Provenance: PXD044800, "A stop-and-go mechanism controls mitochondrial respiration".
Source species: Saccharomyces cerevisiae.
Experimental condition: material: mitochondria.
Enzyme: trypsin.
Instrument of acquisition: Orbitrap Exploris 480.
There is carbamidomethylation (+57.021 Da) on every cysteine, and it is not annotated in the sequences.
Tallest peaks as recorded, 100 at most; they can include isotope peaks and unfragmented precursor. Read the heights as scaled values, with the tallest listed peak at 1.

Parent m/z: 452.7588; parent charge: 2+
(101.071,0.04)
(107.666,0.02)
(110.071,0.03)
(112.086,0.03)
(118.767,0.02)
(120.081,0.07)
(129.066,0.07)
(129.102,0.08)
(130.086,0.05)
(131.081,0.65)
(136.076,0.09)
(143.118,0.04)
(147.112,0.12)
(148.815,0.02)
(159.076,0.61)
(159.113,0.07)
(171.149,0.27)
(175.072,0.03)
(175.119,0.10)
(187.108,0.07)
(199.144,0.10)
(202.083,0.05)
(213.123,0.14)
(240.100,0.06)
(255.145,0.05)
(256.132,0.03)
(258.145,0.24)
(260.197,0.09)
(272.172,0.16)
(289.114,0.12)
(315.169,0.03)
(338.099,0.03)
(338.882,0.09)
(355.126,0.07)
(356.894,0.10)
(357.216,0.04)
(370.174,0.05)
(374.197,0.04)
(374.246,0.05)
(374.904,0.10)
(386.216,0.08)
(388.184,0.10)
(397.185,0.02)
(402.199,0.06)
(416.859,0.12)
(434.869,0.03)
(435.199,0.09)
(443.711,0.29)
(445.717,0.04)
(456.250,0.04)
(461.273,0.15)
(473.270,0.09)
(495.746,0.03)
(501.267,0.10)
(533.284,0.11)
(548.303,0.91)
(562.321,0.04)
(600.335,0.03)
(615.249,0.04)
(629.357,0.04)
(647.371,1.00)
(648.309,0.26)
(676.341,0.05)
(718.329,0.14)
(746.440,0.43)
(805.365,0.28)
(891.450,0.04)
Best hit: SAVVSSNIK, 0.99
Calculated monoisotopic mass: 903.5025 Da
Precursor mass error: +0.6 ppm
Bonds covered: 6 of 8
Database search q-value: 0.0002
Source protein: Cytochrome b-c1 complex subunit 2, mitochondrial (QCR2, P07257)
Residues: 294-302
Organism: Saccharomyces cerevisiae
Order taken from the database: S1-A2, S6-N7
Fragment matches: 147.112 is y1 | 260.197 is y2 | 461.273 is y4 | 548.303 is y5 | 647.371 is y6 | 746.440 is y7 | 159.076 is b2 | 258.145 is b3 | 357.216 is b4 | 129.102 is y1-18 | 130.086 is y1-17 | 629.357 is y6-18 | 131.081 is a2 | 159.113 is int VS-28 | 171.149 is int VV-28 | 175.072 is int SS | 187.108 is int VS | 199.144 is int VV | 202.083 is int SN | 289.114 is int SSN | 315.169 is int SNI | 388.184 is int VSSN | 402.199 is int SSNI